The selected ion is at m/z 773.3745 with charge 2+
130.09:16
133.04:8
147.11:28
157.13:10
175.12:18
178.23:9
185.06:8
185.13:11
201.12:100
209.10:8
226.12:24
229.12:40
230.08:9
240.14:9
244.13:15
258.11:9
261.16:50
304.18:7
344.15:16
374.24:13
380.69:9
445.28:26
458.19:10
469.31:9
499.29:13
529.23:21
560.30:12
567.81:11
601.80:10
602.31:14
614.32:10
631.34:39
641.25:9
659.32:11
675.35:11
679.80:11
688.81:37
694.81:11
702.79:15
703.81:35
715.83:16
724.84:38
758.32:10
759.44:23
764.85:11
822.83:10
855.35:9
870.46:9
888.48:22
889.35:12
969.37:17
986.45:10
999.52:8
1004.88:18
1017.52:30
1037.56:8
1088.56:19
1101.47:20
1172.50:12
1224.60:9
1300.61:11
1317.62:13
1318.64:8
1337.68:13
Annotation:
| m/z | ion |
|---|---|
| 147.11 | y1 +K |
| 261.16 | y2 +N |
| 374.24 | y3 +L |
| 445.28 | y4 +A |
| 560.30 | y5 +D |
| 631.34 | y6 +A |
| 759.44 | y7 +K |
| 888.48 | y8 +E |
| 1017.52 | y9 +E |
| 1088.56 | y10 +A |
| 601.80 | y11++ +N |
| 1317.62 | y12 +D |
| 659.32 | y12++ |
| 229.12 | b2 +DL |
| 344.15 | b3 +D |
| 458.19 | b4 +N |
| 529.23 | b5 +A |
| 986.45 | b9 |
| 1101.47 | b10 +D |
| 1172.50 | b11 +A |
| 130.09 | y1-NH3 |
| 244.13 | y2-NH3 |
| 614.32 | y6-NH3 |
| 870.46 | y8-H2O |
| 999.52 | y9-H2O |
| 1300.61 | y12-NH3 |
| 641.25 | b6-NH3 |
| 201.12 | a2 |
| 764.85 | precursor-NH3++ |
| 157.13 | internal AL-CO |
| 185.13 | internal AL |
| 230.08 | internal DN |
| 258.11 | internal ADA |
Likeliest peptide: DLDNAEEKADALNK (very strong, 99%)
Modifications: none
Elemental formula: C63H104N18O27
Monoisotopic mass: 1544.7318 Da
Matched intensity: 60%
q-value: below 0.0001

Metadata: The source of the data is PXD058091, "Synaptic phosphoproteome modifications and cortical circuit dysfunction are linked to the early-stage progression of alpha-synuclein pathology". The biological source of the sample is Mus musculus. Sample conditions: strain: C57; material: sensorimotor cortex homogenate; treatment: alpha-synuclein preformed fibrils; time: 3 months post-injection; extract: phosphopeptide enrichment (PolyMAC). Proteins were proteolysed with trypsin. Peptides were fragmented with HCD and the spectra were recorded on Orbitrap Fusion Lumos.